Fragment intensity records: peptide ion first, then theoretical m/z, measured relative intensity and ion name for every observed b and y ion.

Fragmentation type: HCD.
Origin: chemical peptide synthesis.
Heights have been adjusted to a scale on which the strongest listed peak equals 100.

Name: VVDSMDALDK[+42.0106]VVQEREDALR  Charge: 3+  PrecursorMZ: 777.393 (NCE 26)
175.119 1 y1
199.144 15 b2
314.171 6 b3
359.240 4 y3
401.203 3 b4
508.760 2 y8^2
558.294 2 y9^2
607.828 2 y10^2
692.881 11 y11^2
750.394 13 y12^2
806.936 13 y13^2
842.455 17 y14^2
899.968 36 y15^2
965.489 16 y16^2
1009.005 27 y17^2
1066.518 100 y18^2
1116.052 9 y19^2

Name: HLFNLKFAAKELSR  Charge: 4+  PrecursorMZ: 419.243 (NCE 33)
175.119 22 y1
251.150 92 b2
262.151 32 y2
316.690 22 y5^2
352.208 39 y6^2
375.235 51 y3
377.224 6 b6^2
387.727 68 y7^2
398.219 67 b3
461.261 99 y8^2
475.273 4 y12^3
504.278 100 y4
525.309 12 y9^2
632.373 52 y5
703.410 65 y6
774.447 40 y7
921.515 18 y8

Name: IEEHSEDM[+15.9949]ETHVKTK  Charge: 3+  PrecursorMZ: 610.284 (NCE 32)
147.113 30 y1
243.134 100 b2
248.160 51 y2
306.695 22 y5^2
357.219 34 y6^2
372.177 10 b3
376.255 47 y3
420.672 9 b7^2
421.740 9 y7^2
475.324 39 y4
495.258 29 y8^2
509.235 30 b4
552.771 10 y9^2
596.267 11 b5
612.383 38 y5
617.293 13 y10^2
660.809 56 y11^2
677.764 19 b11^2
713.430 28 y6
729.338 76 y12^2
791.346 11 b13^2
793.859 61 y13^2
840.337 37 b7
841.870 10 b14^2
858.381 39 y14^2
987.372 8 b8
1116.415 14 b9
1217.463 6 b10
1320.610 10 y11

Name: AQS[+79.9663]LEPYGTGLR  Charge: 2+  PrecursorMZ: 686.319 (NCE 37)
175.119 12 y1
200.103 12 b2
288.203 2 y2
345.224 3 y3
367.101 4 b3
382.208 11 y7^2
446.272 2 y4
503.294 11 y5
666.357 8 y6
763.410 100 y7
892.452 23 y8
1005.536 9 y9
1172.535 2 y10

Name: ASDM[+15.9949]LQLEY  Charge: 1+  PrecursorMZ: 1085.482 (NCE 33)
159.076 3 b2
182.081 7 y1
274.103 52 b3
421.139 100 b4
424.208 14 y3
534.223 74 b5
552.266 6 y4
662.281 58 b6
775.365 25 b7
904.408 8 b8

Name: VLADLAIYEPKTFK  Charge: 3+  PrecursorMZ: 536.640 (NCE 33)
147.113 7 y1
213.160 43 b2
284.197 4 b3
294.181 6 y2
310.692 2 y5^2
395.229 12 y3
399.224 2 b4
456.745 6 y7^2
513.287 10 y8^2
523.324 3 y4
548.805 15 y9^2
583.345 2 b6
605.348 10 y10^2
620.377 83 y5
662.861 7 y11^2
698.380 17 y12^2
731.403 12 b13^2
749.419 21 y6
754.922 3 y13^2
912.483 100 y7
1025.567 47 y8
1096.604 31 y9
1209.688 3 y10
1324.715 2 y11